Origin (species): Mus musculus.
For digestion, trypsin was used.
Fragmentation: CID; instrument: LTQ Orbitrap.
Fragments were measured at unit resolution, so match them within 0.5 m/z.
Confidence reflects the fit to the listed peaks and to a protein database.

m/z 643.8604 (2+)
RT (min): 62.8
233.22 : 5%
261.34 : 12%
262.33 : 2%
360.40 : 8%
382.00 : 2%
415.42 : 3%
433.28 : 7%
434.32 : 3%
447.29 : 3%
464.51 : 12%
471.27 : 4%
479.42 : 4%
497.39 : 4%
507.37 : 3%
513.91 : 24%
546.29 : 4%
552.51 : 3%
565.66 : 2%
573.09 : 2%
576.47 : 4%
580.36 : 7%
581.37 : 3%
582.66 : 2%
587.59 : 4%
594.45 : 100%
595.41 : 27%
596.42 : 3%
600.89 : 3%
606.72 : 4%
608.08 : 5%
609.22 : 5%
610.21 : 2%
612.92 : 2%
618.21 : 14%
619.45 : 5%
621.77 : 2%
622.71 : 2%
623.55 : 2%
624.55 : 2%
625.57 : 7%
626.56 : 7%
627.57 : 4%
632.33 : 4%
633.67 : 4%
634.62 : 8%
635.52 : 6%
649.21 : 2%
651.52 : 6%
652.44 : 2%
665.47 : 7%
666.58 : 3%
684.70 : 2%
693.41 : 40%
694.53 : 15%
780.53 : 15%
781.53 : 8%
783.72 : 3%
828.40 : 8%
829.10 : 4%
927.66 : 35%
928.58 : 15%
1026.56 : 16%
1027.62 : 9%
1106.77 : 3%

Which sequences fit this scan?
{"IFVFE[Carbamidomethyl]PPPGVK": "highly likely, 90%"}

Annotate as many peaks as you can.
497.39 y5
594.45 y6
780.53 y7
927.66 y8
464.51 y8(2+)
1026.56 y9
513.91 y9(2+)
261.34 b2
360.40 b3
507.37 b4
693.41 b5
233.22 a2
595.41 y6+i
694.53 b5+i
781.53 y7+i
928.58 y8+i
1027.62 y9+i